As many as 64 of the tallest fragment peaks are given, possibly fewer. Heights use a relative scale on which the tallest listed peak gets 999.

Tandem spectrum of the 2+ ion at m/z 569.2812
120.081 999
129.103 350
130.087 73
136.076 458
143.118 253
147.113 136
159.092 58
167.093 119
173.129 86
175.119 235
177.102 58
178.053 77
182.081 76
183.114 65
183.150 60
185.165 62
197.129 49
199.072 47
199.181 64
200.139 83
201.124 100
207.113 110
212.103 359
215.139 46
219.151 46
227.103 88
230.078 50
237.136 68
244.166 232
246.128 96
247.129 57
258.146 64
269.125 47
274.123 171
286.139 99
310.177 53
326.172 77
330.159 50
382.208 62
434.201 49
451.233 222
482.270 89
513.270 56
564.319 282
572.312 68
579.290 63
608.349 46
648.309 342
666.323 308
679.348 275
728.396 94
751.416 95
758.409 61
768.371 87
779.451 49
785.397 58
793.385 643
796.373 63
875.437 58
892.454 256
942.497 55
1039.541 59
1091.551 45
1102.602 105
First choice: QEELDRGYK, fair, 70% or ESYSVYVYK, speculative, 15%
Fragment annotation, assuming the first:
immonium Y: 136.076
y1-H2O: 129.103
y1: 147.113
y6: 751.416
y1-NH3: 130.087
y2: 310.177

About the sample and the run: Origin (species): Mus musculus. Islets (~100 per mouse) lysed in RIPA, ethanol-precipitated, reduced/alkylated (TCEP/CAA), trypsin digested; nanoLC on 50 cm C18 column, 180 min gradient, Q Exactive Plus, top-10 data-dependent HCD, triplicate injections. Conditions of this sample: strain: NOD; material: pancreatic islets. The digesting enzyme was trypsin. Processing: isotope clusters collapsed and converted to charge 1; other peaks left as measured.